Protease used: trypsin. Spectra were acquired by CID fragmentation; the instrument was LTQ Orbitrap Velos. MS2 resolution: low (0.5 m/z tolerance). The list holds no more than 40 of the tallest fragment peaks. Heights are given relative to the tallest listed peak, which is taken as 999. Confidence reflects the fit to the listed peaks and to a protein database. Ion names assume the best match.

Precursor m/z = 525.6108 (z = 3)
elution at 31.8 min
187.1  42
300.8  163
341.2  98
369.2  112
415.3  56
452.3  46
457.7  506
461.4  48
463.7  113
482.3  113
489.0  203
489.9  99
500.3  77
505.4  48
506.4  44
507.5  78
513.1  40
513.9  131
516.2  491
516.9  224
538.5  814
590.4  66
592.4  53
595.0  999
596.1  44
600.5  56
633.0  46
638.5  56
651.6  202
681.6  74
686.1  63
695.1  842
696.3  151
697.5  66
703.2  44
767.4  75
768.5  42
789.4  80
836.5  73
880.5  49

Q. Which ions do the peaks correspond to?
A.
187.1  b2
300.8  y5(2+)
369.2  b4-H2O
415.3  y7(2+)
457.7  y12-H2O(3+)
463.7  y12(3+)
482.3  b5-H2O
489.0  y8(2+)
500.3  b5
538.5  y9(2+)
595.0  y10(2+)
600.5  y5
651.6  y11(2+)
695.1  y12(2+)

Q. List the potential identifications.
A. ADSLIVM(ox)NDPSLKR (0.99)